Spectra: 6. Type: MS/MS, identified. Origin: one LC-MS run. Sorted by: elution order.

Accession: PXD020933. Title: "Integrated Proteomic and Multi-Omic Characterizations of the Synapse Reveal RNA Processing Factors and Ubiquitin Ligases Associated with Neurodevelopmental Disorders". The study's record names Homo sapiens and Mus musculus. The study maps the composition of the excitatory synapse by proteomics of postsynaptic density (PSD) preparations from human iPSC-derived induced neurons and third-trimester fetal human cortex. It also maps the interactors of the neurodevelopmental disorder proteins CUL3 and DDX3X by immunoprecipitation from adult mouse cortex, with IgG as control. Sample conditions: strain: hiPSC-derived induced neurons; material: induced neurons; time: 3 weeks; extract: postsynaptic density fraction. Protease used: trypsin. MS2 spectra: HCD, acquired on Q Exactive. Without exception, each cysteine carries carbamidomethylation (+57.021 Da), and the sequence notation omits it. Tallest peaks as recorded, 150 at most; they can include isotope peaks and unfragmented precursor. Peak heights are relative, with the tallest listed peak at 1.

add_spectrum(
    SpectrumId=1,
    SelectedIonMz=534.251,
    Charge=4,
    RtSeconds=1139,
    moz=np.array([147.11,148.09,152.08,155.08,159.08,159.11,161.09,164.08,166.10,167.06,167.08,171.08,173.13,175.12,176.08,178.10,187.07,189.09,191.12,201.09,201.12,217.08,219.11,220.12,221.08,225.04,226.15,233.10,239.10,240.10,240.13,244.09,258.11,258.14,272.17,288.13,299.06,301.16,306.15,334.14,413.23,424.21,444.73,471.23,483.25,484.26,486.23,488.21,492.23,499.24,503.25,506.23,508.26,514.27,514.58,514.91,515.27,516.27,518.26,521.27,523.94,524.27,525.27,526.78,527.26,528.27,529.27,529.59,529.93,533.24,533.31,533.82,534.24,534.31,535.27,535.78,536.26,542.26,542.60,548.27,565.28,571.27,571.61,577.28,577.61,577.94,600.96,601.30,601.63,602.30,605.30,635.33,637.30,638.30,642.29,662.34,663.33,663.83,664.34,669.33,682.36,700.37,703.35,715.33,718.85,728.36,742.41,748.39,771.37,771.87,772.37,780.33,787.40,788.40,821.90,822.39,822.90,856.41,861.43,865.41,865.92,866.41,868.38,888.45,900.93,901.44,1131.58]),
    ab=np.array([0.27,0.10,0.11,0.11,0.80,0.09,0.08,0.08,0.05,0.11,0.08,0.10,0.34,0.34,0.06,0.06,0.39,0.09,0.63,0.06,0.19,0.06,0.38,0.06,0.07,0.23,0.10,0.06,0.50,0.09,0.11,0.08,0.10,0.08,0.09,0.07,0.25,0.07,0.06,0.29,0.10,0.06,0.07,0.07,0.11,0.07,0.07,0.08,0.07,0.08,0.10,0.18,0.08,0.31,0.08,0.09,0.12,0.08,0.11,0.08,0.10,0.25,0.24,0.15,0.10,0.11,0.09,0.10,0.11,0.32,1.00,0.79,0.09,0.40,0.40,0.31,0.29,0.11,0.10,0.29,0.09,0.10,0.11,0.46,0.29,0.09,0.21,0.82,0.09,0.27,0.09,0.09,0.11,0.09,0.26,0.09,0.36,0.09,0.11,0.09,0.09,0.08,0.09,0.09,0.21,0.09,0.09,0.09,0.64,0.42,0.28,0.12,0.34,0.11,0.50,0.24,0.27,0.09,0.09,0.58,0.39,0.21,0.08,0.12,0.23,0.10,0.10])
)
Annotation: 175.12 -> y1 +R, 413.23 -> y3 +HT, 514.27 -> y4 +T, 601.30 -> y5 +S, 301.16 -> y5^2, 700.37 -> y6 +V, 787.40 -> y7 +S, 888.45 -> y8 +T, 444.73 -> y8^2, 1131.58 -> y10 +DK, 663.33 -> y12^2 +GH, 771.37 -> y14^2 +SE, 514.58 -> y14^3, 821.90 -> y15^2 +T, 548.27 -> y15^3, 865.41 -> y16^2 +S, 577.28 -> y16^3, 900.93 -> y17^2 +A, 600.96 -> y17^3, 187.07 -> b2 +DA, 334.14 -> b3 +F, 682.36 -> y6-H2O, 718.85 -> y13-H2O^2, 856.41 -> y16-H2O^2, 159.08 -> a2, 306.15 -> a3, 161.09 -> internal-ST-CO, 171.08 -> internal-ST-H2O, 189.09 -> internal-ST, 191.12 -> internal-AF-CO, 217.08 -> internal-SE, 219.11 -> internal-AF, 220.12 -> internal-AF iso1, 514.91 -> y14^3 iso1, 515.27 -> y4 iso1, 516.27 -> y4 iso2, 577.61 -> y16^3 iso1, 577.94 -> y16^3 iso2, 602.30 -> y5 iso1, 788.40 -> y7 iso1, 822.39 -> y15^2 iso1, 822.90 -> y15^2 iso2, 865.92 -> y16^2 iso1, 866.41 -> y16^2 iso2, 901.44 -> y17^2 iso1
Call: DAFASTSEGHDKTSVSTHTR
How sure: very high, 99%
Alternative assignments: none close
Formula: C87H136N28O35 | Intensity explained: 47% | Species: Homo sapiens

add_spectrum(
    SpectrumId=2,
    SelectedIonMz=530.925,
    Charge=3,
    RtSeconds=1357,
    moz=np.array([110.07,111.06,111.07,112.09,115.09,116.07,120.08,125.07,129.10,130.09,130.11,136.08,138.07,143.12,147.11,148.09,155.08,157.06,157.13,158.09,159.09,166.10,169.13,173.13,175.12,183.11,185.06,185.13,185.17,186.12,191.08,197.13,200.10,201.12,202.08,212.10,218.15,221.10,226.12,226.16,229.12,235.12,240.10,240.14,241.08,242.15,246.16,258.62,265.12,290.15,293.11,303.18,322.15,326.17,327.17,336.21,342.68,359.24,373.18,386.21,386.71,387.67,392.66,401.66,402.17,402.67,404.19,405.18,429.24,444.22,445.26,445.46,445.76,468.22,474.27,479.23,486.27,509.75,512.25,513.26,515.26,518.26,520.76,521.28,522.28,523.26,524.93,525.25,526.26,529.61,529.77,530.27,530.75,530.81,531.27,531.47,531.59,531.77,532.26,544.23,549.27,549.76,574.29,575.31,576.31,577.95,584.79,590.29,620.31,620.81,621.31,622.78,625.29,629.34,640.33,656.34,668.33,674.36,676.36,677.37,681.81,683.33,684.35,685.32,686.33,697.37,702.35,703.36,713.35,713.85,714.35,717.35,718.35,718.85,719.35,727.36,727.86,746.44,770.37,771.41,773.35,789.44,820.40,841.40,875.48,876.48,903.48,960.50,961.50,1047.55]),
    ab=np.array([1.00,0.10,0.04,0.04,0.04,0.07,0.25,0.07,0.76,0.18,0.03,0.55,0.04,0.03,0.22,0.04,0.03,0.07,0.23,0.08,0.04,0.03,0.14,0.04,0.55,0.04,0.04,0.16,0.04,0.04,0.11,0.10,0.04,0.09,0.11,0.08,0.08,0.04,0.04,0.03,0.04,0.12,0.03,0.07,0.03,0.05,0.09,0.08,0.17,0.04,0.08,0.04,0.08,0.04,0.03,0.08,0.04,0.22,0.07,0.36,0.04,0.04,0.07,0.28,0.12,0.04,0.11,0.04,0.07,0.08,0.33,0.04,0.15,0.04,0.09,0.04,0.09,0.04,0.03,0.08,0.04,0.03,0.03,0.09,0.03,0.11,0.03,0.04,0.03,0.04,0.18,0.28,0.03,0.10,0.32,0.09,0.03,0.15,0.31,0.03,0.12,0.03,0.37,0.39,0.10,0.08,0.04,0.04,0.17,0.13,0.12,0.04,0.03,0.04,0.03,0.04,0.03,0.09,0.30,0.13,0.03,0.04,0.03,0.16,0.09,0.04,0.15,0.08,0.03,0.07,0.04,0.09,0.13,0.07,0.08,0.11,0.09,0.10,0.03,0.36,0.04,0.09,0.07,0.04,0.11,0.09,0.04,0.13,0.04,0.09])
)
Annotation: 175.12 -> y1 +R, 359.24 -> y3 +AL, 474.27 -> y4 +D, 575.31 -> y5 +T, 676.36 -> y6 +T, 789.44 -> y7 +L, 903.48 -> y8 +N, 960.50 -> y9 +G, 1047.55 -> y10 +S, 727.36 -> y14^2, 235.12 -> b2 +HP, 544.23 -> b5 +DGH, 401.66 -> b8^2 +SGN, 158.09 -> y1-NH3, 718.35 -> y14-H2O^2, 392.66 -> b8-H2O^2, 322.15 -> a3, 524.93 -> prec-H2O^3, 525.25 -> prec-NH3^3, 110.07 -> imm. H, 112.09 -> imm. R-NH3, 111.07 -> imm. H iso1, 402.17 -> b8^2 iso1, 402.67 -> b8^2 iso2, 576.31 -> y5 iso1, 677.37 -> y6 iso1, 718.85 -> y14-H2O^2 iso1, 719.35 -> y14-H2O^2 iso2, 727.86 -> y14^2 iso1
Call: HPDGHSGNLTTDALR
How sure: very high, 99%
Alternative assignments: none close
Formula: C65H103N23O24 | Intensity explained: 28% | Species: Homo sapiens

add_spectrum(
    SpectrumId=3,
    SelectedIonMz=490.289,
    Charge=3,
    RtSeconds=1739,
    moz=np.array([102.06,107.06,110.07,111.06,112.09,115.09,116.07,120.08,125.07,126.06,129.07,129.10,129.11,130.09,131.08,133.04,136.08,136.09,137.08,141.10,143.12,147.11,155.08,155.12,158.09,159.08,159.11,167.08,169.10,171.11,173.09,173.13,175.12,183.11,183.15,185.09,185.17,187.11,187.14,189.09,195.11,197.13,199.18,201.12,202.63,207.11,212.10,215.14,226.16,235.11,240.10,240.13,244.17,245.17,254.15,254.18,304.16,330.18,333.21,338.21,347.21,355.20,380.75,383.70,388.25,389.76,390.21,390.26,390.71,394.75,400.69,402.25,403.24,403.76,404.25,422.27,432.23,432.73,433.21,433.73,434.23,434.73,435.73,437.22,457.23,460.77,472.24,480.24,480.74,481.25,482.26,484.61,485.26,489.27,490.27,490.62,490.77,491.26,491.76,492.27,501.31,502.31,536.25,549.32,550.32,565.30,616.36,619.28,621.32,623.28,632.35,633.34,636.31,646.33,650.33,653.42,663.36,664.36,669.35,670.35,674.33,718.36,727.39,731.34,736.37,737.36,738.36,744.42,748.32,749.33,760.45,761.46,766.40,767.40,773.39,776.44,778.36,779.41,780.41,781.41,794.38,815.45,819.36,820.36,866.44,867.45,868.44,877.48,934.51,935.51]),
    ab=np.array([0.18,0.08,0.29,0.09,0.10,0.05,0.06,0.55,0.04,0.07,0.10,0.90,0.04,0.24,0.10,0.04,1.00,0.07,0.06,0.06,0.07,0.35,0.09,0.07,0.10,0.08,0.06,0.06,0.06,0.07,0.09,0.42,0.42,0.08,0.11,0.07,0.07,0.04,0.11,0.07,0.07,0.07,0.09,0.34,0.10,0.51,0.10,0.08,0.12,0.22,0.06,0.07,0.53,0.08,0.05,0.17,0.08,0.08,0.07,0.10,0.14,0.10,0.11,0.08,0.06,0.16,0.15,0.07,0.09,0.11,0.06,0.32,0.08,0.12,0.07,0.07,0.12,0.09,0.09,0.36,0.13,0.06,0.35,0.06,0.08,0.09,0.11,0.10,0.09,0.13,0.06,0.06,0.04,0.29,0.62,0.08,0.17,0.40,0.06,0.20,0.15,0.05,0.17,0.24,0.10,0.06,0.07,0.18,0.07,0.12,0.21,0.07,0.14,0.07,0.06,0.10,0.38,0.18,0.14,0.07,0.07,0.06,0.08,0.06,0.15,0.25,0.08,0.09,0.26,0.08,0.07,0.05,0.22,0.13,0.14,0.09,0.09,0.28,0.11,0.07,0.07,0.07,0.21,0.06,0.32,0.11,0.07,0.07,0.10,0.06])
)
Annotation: 175.12 -> y1 +R, 402.25 -> y4 +GGI, 549.32 -> y5 +F, 663.36 -> y6 +N, 776.44 -> y7 +L, 877.48 -> y8 +T, 934.51 -> y9 +G, 422.27 -> b3 +RKH, 347.21 -> b6^2 +LGT, 403.76 -> b7^2 +L, 460.77 -> b8^2 +N, 158.09 -> y1-NH3, 646.33 -> y6-NH3, 202.63 -> b3-H2O^2, 338.21 -> b6-H2O^2, 394.75 -> b7-H2O^2, 129.11 -> a1, 484.61 -> prec-NH3^3, 110.07 -> imm. H, 112.09 -> imm. R-NH3, 120.08 -> imm. F, 550.32 -> y5 iso1, 664.36 -> y6 iso1
Call: RKHLGTLNFGGIR
How sure: very high, 98%
Alternative assignments: none close
Formula: C65H109N23O16 | Intensity explained: 18% | Species: Homo sapiens

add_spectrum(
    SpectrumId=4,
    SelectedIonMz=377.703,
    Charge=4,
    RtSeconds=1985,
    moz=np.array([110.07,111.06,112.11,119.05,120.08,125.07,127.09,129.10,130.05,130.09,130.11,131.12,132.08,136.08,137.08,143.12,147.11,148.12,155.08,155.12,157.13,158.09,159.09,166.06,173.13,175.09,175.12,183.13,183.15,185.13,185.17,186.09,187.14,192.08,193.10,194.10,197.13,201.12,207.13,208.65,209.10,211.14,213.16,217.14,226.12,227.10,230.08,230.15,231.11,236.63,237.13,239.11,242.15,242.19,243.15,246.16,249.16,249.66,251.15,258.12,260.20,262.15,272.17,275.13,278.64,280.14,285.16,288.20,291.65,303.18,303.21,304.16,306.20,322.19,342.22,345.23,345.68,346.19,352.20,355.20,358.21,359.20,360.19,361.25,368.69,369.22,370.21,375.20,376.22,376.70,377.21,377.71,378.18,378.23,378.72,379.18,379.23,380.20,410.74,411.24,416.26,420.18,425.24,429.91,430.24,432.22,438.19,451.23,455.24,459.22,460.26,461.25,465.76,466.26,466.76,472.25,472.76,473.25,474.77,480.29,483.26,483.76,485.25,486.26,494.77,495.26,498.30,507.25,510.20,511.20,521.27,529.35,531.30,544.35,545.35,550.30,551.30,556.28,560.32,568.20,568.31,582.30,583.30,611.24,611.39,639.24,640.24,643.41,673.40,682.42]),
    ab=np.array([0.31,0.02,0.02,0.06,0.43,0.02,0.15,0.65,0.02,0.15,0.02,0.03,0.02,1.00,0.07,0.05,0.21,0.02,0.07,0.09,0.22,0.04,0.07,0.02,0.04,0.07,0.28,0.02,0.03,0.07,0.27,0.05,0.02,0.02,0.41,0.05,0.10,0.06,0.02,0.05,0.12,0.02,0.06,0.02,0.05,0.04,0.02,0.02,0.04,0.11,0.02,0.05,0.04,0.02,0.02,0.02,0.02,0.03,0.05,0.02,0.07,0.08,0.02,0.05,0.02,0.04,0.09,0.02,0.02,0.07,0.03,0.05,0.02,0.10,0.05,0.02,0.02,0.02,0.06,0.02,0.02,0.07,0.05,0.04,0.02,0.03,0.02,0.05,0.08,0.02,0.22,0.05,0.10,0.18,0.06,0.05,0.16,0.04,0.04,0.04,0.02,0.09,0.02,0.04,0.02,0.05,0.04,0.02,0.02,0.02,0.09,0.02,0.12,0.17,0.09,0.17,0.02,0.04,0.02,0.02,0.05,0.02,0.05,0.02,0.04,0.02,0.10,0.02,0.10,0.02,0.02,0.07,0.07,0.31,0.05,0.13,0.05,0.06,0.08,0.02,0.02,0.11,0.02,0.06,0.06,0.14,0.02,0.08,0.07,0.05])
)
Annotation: 147.11 -> y1 +K, 260.20 -> y2 +L, 361.25 -> y3 +T, 498.30 -> y4 +H, 249.66 -> y4^2, 611.39 -> y5 +I, 306.20 -> y5^2, 682.42 -> y6 +A, 472.76 -> y8^2 +DF, 429.91 -> y11^3 +TKN, 129.10 -> y1-H2O, 130.09 -> y1-NH3, 242.19 -> y2-H2O, 480.29 -> y4-H2O, 521.27 -> y9-NH3^2, 432.22 -> b4-H2O, 193.10 -> a2, 322.19 -> internal-AIH, 352.20 -> internal-IHT, 459.22 -> internal-TKND, 110.07 -> imm. H, 120.08 -> imm. F, 136.08 -> imm. Y, 130.11 -> y1-H2O iso1, 137.08 -> imm. Y iso1, 148.12 -> y1 iso1, 194.10 -> a2 iso1, 430.24 -> y11^3 iso1
Call: GYTKNDFAIHTLK
How sure: very high, 99%
Alternative assignments: none close
Formula: C69H106N18O20 | Intensity explained: 36% | Species: Homo sapiens

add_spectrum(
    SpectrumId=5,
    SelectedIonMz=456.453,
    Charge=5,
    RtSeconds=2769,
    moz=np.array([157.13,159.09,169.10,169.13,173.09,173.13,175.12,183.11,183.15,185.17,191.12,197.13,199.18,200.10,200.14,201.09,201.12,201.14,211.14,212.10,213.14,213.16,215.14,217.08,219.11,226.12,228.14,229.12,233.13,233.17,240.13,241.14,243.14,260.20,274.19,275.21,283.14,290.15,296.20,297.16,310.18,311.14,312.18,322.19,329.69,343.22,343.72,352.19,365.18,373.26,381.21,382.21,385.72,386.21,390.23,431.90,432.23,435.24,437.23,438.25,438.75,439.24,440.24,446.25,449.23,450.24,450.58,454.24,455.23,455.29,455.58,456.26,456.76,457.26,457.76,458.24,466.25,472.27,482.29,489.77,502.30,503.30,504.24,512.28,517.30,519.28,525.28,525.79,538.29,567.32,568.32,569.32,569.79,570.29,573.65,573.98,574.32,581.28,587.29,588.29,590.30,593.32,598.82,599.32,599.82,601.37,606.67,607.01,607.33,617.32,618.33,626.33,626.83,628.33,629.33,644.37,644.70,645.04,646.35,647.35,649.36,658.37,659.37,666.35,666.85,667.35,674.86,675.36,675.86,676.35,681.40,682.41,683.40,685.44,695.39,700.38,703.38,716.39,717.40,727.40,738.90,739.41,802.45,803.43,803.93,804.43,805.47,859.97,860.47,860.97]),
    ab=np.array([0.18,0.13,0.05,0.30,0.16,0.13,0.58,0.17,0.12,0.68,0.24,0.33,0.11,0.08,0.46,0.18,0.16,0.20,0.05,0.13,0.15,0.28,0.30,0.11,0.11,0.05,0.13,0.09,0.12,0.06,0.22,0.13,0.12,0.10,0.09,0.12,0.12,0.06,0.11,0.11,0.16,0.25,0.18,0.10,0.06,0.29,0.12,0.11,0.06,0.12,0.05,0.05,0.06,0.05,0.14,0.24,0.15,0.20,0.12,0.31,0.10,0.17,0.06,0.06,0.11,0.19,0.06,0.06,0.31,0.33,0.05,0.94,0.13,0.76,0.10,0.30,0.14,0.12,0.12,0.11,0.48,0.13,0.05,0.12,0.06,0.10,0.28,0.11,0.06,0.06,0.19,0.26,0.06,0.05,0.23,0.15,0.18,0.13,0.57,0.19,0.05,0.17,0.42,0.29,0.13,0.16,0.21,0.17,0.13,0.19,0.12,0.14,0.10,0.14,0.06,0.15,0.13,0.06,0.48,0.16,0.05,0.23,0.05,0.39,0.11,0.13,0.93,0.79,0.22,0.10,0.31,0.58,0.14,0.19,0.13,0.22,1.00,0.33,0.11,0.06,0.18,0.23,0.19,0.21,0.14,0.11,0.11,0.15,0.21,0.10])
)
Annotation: 175.12 -> y1 +R, 312.18 -> y2 +H, 482.29 -> y4 +AV, 512.28 -> y8^2, 569.79 -> y9^2 +D, 626.33 -> y10^2 +L, 674.86 -> y11^2 +P, 450.24 -> y11^3, 738.90 -> y12^2 +K, 803.43 -> y13^2 +E, 859.97 -> y14^2 +L, 573.65 -> y14^3, 606.67 -> y15^3 +V, 644.37 -> y16^3 +L, 219.11 -> b2 +FA, 233.13 -> y4-NH3^2, 593.32 -> y5-NH3, 297.16 -> y5-NH3^2, 617.32 -> y10-H2O^2, 666.35 -> y11-NH3^2, 191.12 -> a2, 455.29 -> internal-ELVL, 450.58 -> y11^3 iso1, 570.29 -> y9^2 iso1, 573.98 -> y14^3 iso1, 574.32 -> y14^3 iso2, 607.01 -> y15^3 iso1, 626.83 -> y10^2 iso1, 644.70 -> y16^3 iso1, 645.04 -> y16^3 iso2, 666.85 -> y11-NH3^2 iso1, 667.35 -> y11-NH3^2 iso2, 675.36 -> y11^2 iso1, 675.86 -> y11^2 iso2, 739.41 -> y12^2 iso1, 803.93 -> y13^2 iso1, 804.43 -> y13^2 iso2, 860.47 -> y14^2 iso1, 860.97 -> y14^2 iso2
Call: FAELVLEKPLDREQQAVHR
How sure: very high, 99%
Alternative assignments: none close
Formula: C101H164N30O30 | Intensity explained: 28%

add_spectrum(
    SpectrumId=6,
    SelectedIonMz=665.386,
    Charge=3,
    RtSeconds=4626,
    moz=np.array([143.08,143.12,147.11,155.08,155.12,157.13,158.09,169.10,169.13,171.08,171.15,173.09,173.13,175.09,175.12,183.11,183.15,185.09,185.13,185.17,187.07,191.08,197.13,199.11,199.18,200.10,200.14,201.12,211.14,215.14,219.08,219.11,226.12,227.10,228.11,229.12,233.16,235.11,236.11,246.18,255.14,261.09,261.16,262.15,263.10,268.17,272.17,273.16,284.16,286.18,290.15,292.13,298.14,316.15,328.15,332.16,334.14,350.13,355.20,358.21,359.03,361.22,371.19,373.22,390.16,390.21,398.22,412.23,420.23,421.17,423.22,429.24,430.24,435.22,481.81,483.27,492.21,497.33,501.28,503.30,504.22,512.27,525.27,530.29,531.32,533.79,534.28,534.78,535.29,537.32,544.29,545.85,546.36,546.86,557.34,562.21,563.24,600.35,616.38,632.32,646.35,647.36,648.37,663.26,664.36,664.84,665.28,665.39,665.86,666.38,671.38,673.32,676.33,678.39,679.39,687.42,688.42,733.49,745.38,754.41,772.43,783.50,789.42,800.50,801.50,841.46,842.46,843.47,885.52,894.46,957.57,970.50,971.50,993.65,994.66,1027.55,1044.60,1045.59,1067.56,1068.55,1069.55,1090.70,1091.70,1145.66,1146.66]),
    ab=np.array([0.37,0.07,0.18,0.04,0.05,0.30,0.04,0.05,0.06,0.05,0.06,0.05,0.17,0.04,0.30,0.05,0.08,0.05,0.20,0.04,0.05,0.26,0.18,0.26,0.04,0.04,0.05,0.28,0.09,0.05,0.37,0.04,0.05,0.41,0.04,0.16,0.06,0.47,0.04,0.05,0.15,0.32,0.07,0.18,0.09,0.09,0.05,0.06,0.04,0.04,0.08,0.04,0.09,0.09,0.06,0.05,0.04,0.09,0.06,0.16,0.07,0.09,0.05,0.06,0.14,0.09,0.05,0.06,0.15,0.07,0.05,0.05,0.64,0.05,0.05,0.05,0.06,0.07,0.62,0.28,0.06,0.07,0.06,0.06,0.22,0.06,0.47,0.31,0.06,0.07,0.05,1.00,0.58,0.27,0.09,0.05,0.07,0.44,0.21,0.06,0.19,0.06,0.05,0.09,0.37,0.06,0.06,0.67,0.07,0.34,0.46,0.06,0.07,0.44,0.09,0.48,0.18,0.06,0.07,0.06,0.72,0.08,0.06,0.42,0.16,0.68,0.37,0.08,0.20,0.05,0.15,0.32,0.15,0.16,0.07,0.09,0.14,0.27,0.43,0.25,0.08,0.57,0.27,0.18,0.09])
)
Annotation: 147.11 -> y1 +K, 261.16 -> y2 +N, 358.21 -> y3 +P, 557.34 -> y5 +AK, 783.50 -> y7 +LI, 993.65 -> y9 +PL, 497.33 -> y9^2, 1090.70 -> y10 +P, 545.85 -> y10^2, 201.12 -> b2 +LS, 316.15 -> b3 +D, 676.33 -> b7, 789.42 -> b8 +L, 183.11 -> b2-H2O, 298.14 -> b3-H2O, 173.13 -> a2, 546.36 -> y10^2 iso1, 546.86 -> y10^2 iso2, 994.66 -> y9 iso1, 1091.70 -> y10 iso1
Call: LSDFAAALDPPLLIAKPNK
How sure: very high, 99%
Alternative assignments: none close
Formula: C93H152N22O26 | Intensity explained: 18%